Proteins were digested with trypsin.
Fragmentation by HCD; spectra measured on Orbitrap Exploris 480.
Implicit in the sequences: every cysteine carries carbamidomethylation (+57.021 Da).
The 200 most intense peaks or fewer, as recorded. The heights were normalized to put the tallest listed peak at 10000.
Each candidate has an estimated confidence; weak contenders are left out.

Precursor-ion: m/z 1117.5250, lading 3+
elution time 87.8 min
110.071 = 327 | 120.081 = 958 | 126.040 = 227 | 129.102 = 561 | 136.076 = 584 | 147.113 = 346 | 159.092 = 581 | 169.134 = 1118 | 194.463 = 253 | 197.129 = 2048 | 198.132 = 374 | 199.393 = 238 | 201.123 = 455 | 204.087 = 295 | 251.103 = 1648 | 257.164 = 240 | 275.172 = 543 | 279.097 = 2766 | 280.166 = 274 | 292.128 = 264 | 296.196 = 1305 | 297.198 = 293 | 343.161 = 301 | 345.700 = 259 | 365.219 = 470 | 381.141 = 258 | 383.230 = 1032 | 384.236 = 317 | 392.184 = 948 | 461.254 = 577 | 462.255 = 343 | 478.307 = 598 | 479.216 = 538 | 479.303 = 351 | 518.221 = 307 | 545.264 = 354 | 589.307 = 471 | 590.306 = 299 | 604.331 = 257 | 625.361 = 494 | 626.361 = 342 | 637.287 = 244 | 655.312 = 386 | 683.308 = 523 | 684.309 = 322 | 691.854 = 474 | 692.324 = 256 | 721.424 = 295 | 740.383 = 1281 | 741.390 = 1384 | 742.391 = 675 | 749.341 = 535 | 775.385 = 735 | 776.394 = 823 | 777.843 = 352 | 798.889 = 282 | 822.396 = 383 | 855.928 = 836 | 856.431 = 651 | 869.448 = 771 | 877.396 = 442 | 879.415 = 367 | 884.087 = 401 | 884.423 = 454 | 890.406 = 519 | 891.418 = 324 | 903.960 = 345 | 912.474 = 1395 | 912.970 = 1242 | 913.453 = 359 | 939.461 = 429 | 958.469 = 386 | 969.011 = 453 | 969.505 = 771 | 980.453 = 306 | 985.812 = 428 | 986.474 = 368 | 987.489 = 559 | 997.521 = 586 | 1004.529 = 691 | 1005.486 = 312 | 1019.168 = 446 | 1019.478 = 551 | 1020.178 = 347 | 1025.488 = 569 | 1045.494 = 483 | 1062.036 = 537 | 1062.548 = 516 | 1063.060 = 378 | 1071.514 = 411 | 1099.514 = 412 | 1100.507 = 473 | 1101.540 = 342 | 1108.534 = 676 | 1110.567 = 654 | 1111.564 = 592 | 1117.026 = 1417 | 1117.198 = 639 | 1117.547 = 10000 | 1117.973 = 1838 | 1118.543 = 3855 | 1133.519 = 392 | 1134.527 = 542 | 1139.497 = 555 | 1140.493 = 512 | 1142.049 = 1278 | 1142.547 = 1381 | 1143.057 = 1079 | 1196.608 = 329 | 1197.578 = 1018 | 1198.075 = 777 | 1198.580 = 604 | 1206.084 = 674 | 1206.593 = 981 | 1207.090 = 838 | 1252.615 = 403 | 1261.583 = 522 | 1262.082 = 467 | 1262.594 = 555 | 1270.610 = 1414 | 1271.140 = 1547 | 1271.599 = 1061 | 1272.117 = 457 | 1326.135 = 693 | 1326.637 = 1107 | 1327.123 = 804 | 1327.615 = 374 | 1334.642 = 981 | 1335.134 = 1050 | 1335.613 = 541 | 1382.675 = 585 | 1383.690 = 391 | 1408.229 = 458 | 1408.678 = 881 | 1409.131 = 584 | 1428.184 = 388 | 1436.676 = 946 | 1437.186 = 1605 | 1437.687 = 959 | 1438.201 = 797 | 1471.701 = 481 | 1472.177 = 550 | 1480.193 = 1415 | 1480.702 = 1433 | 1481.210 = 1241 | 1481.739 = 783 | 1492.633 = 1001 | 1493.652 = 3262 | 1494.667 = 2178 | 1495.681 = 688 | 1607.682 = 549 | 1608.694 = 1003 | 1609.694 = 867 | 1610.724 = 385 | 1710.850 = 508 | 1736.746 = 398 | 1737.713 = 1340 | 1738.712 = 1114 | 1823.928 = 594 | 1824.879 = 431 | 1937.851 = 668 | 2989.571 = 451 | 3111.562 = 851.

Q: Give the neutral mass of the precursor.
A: Neutral mass: 3349.553 Da; formula: (m/z − 1.00728) × 3.

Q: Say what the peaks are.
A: 147.113 = y1+ +K | 275.172 = y2+ +Q | 604.331 = y5+ +ESL | 869.448 = y7+ +HQ | 997.521 = y8+ +Q | 691.854 = y12++ | 741.390 = y13++ +V | 798.889 = y14++ +D | 1710.850 = y15+ +N | 855.928 = y15++ | 1823.928 = y16+ +L | 912.474 = y16++ | 969.011 = y17++ +I | 1004.529 = y18++ +A | 1062.036 = y19++ +D | 1142.049 = y20++ +C | 1206.084 = y21++ +Q | 1270.610 = y22++ +E | 1334.642 = y23++ +Q | 1436.676 = y25++ +GF | 1480.193 = y26++ +S | 279.097 = b2+ +DY | 392.184 = b3+ +L | 479.216 = b4+ +S | 683.308 = b6+ +GF | 129.102 = y1-H2O+ | 903.960 = y16-NH3++ | 1197.578 = y21-NH3++ | 1261.583 = y22-H2O++ | 1326.135 = y23-NH3++ | 1428.184 = y25-NH3++ | 1471.701 = y26-NH3++ | 518.221 = b5-H2O+ | 1736.746 = b15-H2O+ | 251.103 = a2+ | 655.312 = a6+ | 201.123 = int LS | 292.128 = int SGF | 343.161 = int LND | 110.071 = Imm-H | 120.081 = Imm-F | 136.076 = Imm-Y | 684.309 = b6+ isotope | 856.431 = y15++ isotope | 912.970 = y16++ isotope | 969.505 = y17++ isotope | 1142.547 = y20++ isotope | 1143.057 = y20++ 2nd isotope | 1198.075 = y21-NH3++ isotope | 1198.580 = y21-NH3++ 2nd isotope | 1206.593 = y21++ isotope | 1207.090 = y21++ 2nd isotope | 1262.082 = y22-H2O++ isotope | 1262.594 = y22-H2O++ 2nd isotope | 1326.637 = y23-NH3++ isotope | 1335.134 = y23++ isotope | 1437.186 = y25++ isotope | 1437.687 = y25++ 2nd isotope | 1480.702 = y26++ isotope | 1481.210 = y26++ 2nd isotope

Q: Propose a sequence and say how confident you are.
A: DYLSGFQEQCDAILNDVNSALQHQESLQK, 99%

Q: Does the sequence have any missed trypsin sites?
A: No, none.